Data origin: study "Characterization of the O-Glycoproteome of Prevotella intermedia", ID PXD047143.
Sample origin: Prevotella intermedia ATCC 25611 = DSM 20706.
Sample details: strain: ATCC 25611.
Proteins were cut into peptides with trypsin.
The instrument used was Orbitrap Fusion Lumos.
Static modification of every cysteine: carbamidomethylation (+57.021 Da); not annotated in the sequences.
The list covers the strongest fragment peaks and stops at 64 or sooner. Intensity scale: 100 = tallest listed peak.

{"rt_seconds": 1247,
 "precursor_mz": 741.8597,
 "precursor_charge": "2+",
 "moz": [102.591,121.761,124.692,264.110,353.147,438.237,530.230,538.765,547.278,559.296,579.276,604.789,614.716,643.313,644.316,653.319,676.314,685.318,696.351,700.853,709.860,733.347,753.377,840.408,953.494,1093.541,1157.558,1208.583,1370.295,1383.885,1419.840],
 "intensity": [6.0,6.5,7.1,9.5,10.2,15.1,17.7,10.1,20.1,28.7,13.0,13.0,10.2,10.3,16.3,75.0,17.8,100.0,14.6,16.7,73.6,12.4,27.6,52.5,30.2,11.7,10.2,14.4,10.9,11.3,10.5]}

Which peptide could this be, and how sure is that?
IPDGM(ox)ISGHANQAR, 99%

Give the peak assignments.
559.296 (y5), 696.351 (y6), 753.377 (y7), 840.408 (y8), 953.494 (y9), 1157.558 (y11), 579.276 (y11(2+)), 685.318 (y13(2+)), 530.230 (b5), 643.313 (b6), 547.278 (y11-CH4SO(2+)), 1208.583 (y12-CH4SO), 653.319 (y13-CH4SO(2+)), 676.314 (y13-H2O(2+)), 709.860 (prec-CH4SO(2+)), 733.347 (prec-NH3(2+))